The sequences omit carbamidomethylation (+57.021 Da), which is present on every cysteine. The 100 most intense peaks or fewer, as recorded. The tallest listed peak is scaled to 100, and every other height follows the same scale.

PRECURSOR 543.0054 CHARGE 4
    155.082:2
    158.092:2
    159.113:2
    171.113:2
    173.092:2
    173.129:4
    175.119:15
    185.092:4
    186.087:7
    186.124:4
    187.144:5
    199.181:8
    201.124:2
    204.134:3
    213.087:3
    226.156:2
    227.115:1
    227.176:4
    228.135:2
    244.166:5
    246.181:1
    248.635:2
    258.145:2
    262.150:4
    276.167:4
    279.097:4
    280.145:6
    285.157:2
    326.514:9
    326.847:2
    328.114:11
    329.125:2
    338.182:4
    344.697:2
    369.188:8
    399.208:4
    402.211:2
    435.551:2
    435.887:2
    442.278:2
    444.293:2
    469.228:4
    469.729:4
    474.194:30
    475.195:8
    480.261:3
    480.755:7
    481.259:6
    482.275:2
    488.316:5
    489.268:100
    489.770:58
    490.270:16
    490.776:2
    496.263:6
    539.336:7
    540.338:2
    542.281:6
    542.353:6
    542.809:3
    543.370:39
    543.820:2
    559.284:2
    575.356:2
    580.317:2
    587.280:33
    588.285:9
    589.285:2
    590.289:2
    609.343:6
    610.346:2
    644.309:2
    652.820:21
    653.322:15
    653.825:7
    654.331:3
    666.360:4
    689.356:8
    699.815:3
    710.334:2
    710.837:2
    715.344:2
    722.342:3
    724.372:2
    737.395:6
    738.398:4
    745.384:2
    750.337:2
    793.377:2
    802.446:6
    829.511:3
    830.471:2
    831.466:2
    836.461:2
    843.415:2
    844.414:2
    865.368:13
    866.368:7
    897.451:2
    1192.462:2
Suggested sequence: SRDDLYDPDDPRDLPHSR [99%]
Mods: none | Formula: C90H137N29O34 | Error: +1.9 ppm | Matched intensity: 68% | Cleavages seen: 11 of 17 | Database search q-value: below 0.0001 | Protein match: Lipolysis-stimulated lipoprotein receptor (Lsr, Q99KG5) | Position in protein: 473-490 | Measured neutral mass: 2167.992 Da
Fragment ions:
- y1, 175.119
- y2, 262.150
- y3, 399.208
- y4, 496.263
- y4(2+), 248.635
- y5, 609.343
- y6, 724.372
- y8(2+), 489.268
- y8(3+), 326.514
- y11(2+), 652.820
- y11(3+), 435.551
- y12(2+), 710.334
- b4, 474.194
- b5, 587.280
- b6, 750.337
- b7, 865.368
- b10, 1192.462
- y1-17, 158.092
- y8-18(2+), 480.261
- y8-17(2+), 480.755
- y11-17(2+), 644.309
- b2-17, 227.115
- a5, 559.284
- a6, 722.342
- internal-DP-28, 185.092
- internal-DP, 213.087
- internal-YD, 279.097
- internal-DPD, 328.114
- internal-DPR, 369.188
- internal-PRDL, 482.275
- y8(3+)+i, 326.847
- y11(3+)+i, 435.887
- b4+i, 475.195
- y8-17(2+)+i, 481.259
- y8(2+)+i, 489.770
- y8(2+)+2i, 490.270
- y8(2+)+3i, 490.776
- b5+i, 588.285
- b5+2i, 589.285
- y5+i, 610.346
- y11(2+)+i, 653.322
- y11(2+)+2i, 653.825
- y11(2+)+3i, 654.331
- y12(2+)+i, 710.837
- b7+i, 866.368

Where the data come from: Origin (species): Mus musculus. Sample conditions: strain: GAN-KP gastric cancer cells; material: extracellular vesicles from conditioned medium. Digestion of the proteins employed trypsin. The mass spectrometer used for acquisition was Q Exactive.